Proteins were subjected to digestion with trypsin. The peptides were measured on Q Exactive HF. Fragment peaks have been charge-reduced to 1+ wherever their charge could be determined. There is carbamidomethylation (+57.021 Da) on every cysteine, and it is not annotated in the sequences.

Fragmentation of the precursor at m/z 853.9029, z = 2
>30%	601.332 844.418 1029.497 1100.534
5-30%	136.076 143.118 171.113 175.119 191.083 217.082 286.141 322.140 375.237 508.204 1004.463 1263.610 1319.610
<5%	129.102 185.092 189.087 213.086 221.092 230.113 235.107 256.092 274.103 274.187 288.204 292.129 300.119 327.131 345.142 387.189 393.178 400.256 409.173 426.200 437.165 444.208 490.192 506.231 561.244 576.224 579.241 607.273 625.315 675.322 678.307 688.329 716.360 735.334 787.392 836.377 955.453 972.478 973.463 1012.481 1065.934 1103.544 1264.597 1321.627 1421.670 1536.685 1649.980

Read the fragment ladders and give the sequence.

The neutral mass is 1705.791 Da for the 2+ precursor at m/z 853.9029.

y ladder as read from the C-terminus, with water plus a proton (19.018) as the base:
y1 175.119: +156.101 = R
y2 274.187: +99.068 = V
y3 375.237: +101.050 = T
y5 601.332: +226.095 = maybe E + P; order not shown
y6 716.360: +115.028 = D
y7 787.392: +71.032 = A
y8 844.418: +57.026 = G
y9 972.478: +128.060 = Q
y10 1029.497: +57.019 = G
y11 1100.534: +71.037 = A
y12 1263.610: +163.076 = Y
y14 1421.670: +158.060 = maybe A + S, or G + T; order not shown
y15 1536.685: +115.015 = D
Between the last y ion and the whole peptide (MH+): 170.11 = maybe A + V, or G + L/I; order not shown

Reading the b ions from the N-terminus, with a proton (1.007) as the start:
b2 171.113: +170.106 = maybe A + V, or G + L/I; order not shown
b3 286.141: +115.028 = D
b4 387.189: +101.048 = T
b5 444.208: +57.019 = G
b6 607.273: +163.065 = Y
b7 678.307: +71.034 = A
b8 735.334: +57.027 = G

Putting the steps together: {170.106}DTGYAGQGAD{226.095}TVR. This is not a full sequence.

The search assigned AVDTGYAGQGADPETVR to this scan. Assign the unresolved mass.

170.106 Da is AV, whose residues add up to 170.106.
226.095 Da is PE, whose residues add up to 226.095.
Peptide mass: 1705.791 Da (calculated).

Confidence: almost certain, 99%
Annotated peaks:
136.076 → imm. Y
143.118 → a2
171.113 → b2
175.119 → y1
185.092 → int(DP-CO)
189.087 → int(DT-CO)
213.086 → int(DP)
217.082 → int(DT)
221.092 → int(GY)
235.107 → int(YA)
256.092 → int(DTG-H2O)
274.103 → int(DTG)
274.187 → y2
286.141 → b3
292.129 → int(GYA)
322.140 → int(TGY)
375.237 → y3
387.189 → b4
393.178 → int(TGYA)
426.200 → b5-H2O
437.165 → int(DTGY)
444.208 → b5
601.332 → y5
607.273 → b6
678.307 → b7
716.360 → y6
735.334 → b8
787.392 → y7
844.418 → y8
955.453 → y9-NH3
972.478 → y9
1012.481 → y10-NH3
1029.497 → y10
1100.534 → y11
1263.610 → y12
1421.670 → y14
1536.685 → y15